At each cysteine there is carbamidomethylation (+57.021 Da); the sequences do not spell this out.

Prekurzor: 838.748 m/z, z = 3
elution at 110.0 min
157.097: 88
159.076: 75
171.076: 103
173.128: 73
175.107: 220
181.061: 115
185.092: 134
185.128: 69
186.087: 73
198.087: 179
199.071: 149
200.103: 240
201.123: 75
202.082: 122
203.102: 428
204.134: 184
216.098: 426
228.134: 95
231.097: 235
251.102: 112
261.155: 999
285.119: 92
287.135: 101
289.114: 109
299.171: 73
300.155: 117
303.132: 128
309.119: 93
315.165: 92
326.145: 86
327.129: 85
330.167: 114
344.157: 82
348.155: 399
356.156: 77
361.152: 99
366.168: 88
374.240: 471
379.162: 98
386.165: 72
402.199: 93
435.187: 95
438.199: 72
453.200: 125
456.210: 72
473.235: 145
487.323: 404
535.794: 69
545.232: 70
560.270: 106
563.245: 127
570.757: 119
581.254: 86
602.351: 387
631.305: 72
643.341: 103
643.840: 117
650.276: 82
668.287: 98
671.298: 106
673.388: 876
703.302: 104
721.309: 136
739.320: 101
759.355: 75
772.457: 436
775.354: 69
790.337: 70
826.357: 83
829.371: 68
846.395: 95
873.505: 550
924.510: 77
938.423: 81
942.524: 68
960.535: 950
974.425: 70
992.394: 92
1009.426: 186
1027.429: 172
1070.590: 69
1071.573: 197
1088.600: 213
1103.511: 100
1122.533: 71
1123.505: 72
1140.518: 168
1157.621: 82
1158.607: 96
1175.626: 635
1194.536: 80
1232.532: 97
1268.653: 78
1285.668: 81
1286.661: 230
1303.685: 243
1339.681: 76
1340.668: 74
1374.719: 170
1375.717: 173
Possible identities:
  TTYSQSASSNLAQSQSTVADLLGGK (confident)
Chemical formula: C104H172N30O42
Calculated mass: 2513.2245 Da
Bonds covered: 21 of 24
From protein: CBS domain protein (SPOA0034, Q5LLL6)
Position in protein: 18-42
Taxon: Ruegeria pomeroyi
Order taken from the database: S9-N10, G24-K25
Matched peaks: 159.076 is SA internal; 173.128 is TV-CO internal; 175.107 is a2; 185.092 is b2-H2O; 185.128 is LA internal; 198.087 is SQ-H2O internal; 200.103 is AQ internal; 201.123 is TV internal; 202.082 is SN internal; 203.102 is b2; 204.134 is y2; 216.098 is SQ internal; 228.134 is NL internal; 251.102 is YS internal; 261.155 is y3; 285.119 is SQS-H2O internal; 287.135 is QSA internal; 289.114 is SSN internal; 299.171 is NLA internal; 300.155 is ADL internal; 303.132 is SQS internal; 315.165 is SNL internal; 326.145 is QSQ-H2O internal; 344.157 is QSQ internal; 348.155 is b3-H2O; 361.152 is YSQ-H2O internal; 366.168 is b3; 374.240 is y4; 379.162 is YSQ internal; 402.199 is SSNL internal; 435.187 is b4-H2O; 453.200 is b4; 487.323 is y5; 535.794 is y11-H2O^2; 563.245 is b5-H2O; 581.254 is b5; 602.351 is y6; 643.341 is y13-H2O^2; 643.840 is y13-H2O^2 13C; 650.276 is b6-H2O; 668.287 is b6; 673.388 is y7; 721.309 is b7-H2O; 739.320 is b7; 772.457 is y8; 826.357 is b8; 873.505 is y9; 942.524 is y10-H2O; 960.535 is y10; 1009.426 is b10-H2O; 1027.429 is b10; 1070.590 is y11-H2O; 1071.573 is y11-NH3; 1088.600 is y11; 1140.518 is b11; 1157.621 is y12-H2O; 1158.607 is y12-NH3; 1175.626 is y12; 1194.536 is b12-NH3; 1285.668 is y13-H2O; 1286.661 is y13-NH3; 1303.685 is y13; 1374.719 is y14; 1375.717 is y14 13C

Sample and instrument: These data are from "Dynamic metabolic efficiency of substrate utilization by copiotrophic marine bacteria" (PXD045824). The study's record names Alteromonas macleodii and Ruegeria pomeroyi DSS-3. Sample conditions: strain: DSS-3; material: cells; medium: acetate. Proteolysis: trypsin. The mass spectrometer was Orbitrap Fusion.